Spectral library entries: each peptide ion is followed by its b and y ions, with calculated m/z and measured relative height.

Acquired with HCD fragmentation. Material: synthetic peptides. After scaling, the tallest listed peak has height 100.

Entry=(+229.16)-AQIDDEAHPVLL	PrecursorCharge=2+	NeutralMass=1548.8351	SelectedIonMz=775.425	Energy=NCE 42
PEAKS
132.1019 [1] = y1+
245.1860 [22] = y2+
301.2073 [25] = b1+
344.2544 [2] = y3+
429.2659 [45] = b2+
441.3072 [6] = y4+
542.3500 [20] = b3+
555.2749 [16] = b8++
603.8013 [5] = b9++
653.3354 [1] = b10++
657.3769 [37] = b4+
772.4039 [84] = b5+
901.4465 [100] = b6+
972.4836 [91] = b7+
1109.5425 [5] = b8+

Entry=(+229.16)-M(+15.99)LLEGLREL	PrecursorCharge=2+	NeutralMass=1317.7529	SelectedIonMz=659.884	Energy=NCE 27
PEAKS
261.1445 [6] = y2+
377.2056 [28] = b1+
417.2456 [7] = y3+
490.2897 [13] = b2+
529.8151 [60] = b7++
530.3297 [24] = y4+
587.3511 [100] = y5+
594.3364 [63] = b8++
716.3937 [10] = y6+
732.4163 [60] = b4+
789.4378 [13] = b5+
829.4778 [12] = y7+
902.5219 [15] = b6+
942.5618 [18] = y8+

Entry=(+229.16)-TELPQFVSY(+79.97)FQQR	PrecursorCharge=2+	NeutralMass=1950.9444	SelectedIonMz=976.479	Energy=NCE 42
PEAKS
175.1190 [23] = y1+
303.1775 [9] = y2+
331.2179 [29] = b1+
431.2361 [5] = y3+
460.2605 [100] = b2+
573.3445 [37] = b3+
578.3045 [5] = y4+
670.3973 [3] = b4+
798.4559 [17] = b5+
811.3741 [2] = y12++
821.3342 [2] = y5+
908.3662 [6] = y6+
945.5243 [8] = b6+
1007.4346 [4] = y7+
1044.5928 [4] = b7+
1131.6248 [2] = b8+
1154.5031 [4] = y8+
1379.6144 [8] = y10+

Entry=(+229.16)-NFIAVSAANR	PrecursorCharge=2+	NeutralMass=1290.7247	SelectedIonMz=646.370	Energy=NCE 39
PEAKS
175.1190 [82] = y1+
289.1619 [7] = y2+
344.2131 [95] = b1+
360.1990 [8] = y3+
491.2816 [94] = b2+
518.2681 [25] = y5+
604.3656 [73] = b3+
617.3365 [24] = y6+
675.4027 [100] = b4+
688.3737 [64] = y7+
774.4711 [46] = b5+
801.4577 [39] = y8+
861.5032 [31] = b6+
932.5403 [14] = b7+
948.5261 [35] = y9+
1003.5774 [12] = b8+

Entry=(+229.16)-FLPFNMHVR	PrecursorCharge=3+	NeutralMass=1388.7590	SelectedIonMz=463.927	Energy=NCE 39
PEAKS
175.1190 [16] = y1+
206.1268 [6] = y3++
271.6470 [2] = y4++
274.1874 [12] = y2+
377.2386 [52] = b1+
411.2463 [21] = y3+
450.7291 [1] = y7++
490.3227 [100] = b2+
542.2867 [13] = y4+
587.3754 [2] = b3+
656.3297 [18] = y5+
734.4438 [6] = b4+
803.3981 [6] = y6+
848.4868 [3] = b5+
900.4509 [2] = y7+

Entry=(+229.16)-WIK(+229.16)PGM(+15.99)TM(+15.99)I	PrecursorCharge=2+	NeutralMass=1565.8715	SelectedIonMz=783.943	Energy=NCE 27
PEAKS
279.1373 [9] = y2+
380.1850 [9] = y3+
416.2495 [50] = b1+
520.8365 [5] = b5++
529.3336 [53] = b2+
594.3542 [25] = b6++
644.8781 [42] = b7++
681.2946 [75] = y6+
718.3958 [75] = b8++
886.5915 [100] = b3+
1038.5525 [25] = y7+
1151.6366 [18] = y8+

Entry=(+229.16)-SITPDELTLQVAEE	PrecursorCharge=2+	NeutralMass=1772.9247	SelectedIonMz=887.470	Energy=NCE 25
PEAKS
148.0604 [14] = y1+
277.1030 [33] = y2+
348.1401 [33] = y3+
430.2863 [14] = b2+
447.2086 [52] = y4+
531.3340 [52] = b3+
575.2672 [38] = y5+
688.3512 [10] = y6+
743.4137 [14] = b5+
789.3989 [5] = y7+
872.4563 [52] = b6+
985.5403 [100] = b7+
1086.5880 [81] = b8+
1199.6721 [95] = b9+
1327.7307 [48] = b10+
1426.7991 [24] = b11+
1497.8362 [10] = b12+

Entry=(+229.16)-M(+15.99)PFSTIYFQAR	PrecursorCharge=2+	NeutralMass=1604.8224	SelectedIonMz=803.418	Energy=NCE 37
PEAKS
175.1190 [40] = y1+
246.1561 [7] = y2+
374.2146 [6] = y3+
377.2056 [26] = b1+
474.2584 [1] = b2+
521.2831 [9] = y4+
621.3268 [3] = b3+
684.3464 [13] = y5+
708.3588 [2] = b4+
797.4304 [13] = y6+
809.4065 [7] = b5+
898.4781 [14] = y7+
922.4905 [8] = b6+
985.5101 [19] = y8+
1085.5538 [3] = b7+
1132.5786 [11] = y9+
1229.6313 [100] = y10+

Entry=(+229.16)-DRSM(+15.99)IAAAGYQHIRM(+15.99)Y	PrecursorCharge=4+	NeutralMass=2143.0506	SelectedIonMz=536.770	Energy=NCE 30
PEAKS
182.0812 [5] = y1+
251.1528 [3] = b2++
345.1971 [3] = b1+
368.1865 [19] = b4++
460.2471 [3] = b6++
485.2177 [16] = y3+
495.7656 [14] = b7++
516.2593 [24] = b12+++
531.2842 [16] = b8++
553.9540 [5] = b13+++
559.7949 [100] = b9++
598.3018 [19] = y4+
605.9877 [5] = b14+++
641.3266 [35] = b10++
705.3559 [30] = b11++
735.3607 [19] = y5+
863.4193 [3] = y6+

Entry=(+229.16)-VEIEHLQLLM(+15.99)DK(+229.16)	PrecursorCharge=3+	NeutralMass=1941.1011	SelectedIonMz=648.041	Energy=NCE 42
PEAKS
319.6727 [1] = y3++
329.2386 [7] = b1+
376.2757 [36] = y1+
419.2370 [100] = b5++
458.2812 [21] = b2+
475.7791 [14] = b6++
491.3027 [13] = y2+
539.8083 [18] = b7++
571.3653 [14] = b3+
596.3504 [3] = b8++
638.3381 [4] = y3+
700.4079 [54] = b4+
751.4221 [2] = y4+
837.4668 [9] = b5+
864.5062 [1] = y5+
950.5508 [2] = b6+

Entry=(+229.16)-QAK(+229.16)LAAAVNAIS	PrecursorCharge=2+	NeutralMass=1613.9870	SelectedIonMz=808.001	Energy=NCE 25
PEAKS
219.1339 [1] = y2+
358.2288 [2] = b1+
521.3447 [5] = b6++
556.8632 [12] = b7++
606.3975 [24] = b8++
663.4189 [34] = b9++
698.9374 [100] = b10++
755.4795 [76] = b11++
970.6450 [1] = b5+
1041.6821 [1] = b6+
1112.7192 [1] = b7+
1211.7876 [2] = b8+

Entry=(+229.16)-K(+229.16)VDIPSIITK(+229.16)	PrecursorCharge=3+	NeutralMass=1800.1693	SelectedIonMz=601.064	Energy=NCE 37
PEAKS
294.2177 [2] = b1++
343.7519 [2] = b2++
376.2757 [9] = y1+
401.2654 [100] = b3++
444.2918 [3] = y6++
457.8074 [15] = b4++
477.3234 [23] = y2+
506.3338 [7] = b5++
549.8498 [16] = b6++
587.4281 [1] = b1+
590.4075 [18] = y3+
606.3918 [10] = b7++
662.9338 [4] = b8++
703.4915 [5] = y4+
790.5236 [7] = y5+
801.5234 [13] = b3+
887.5764 [17] = y6+
914.6075 [5] = b4+
1000.6604 [6] = y7+
1098.6923 [2] = b6+
1211.7764 [1] = b7+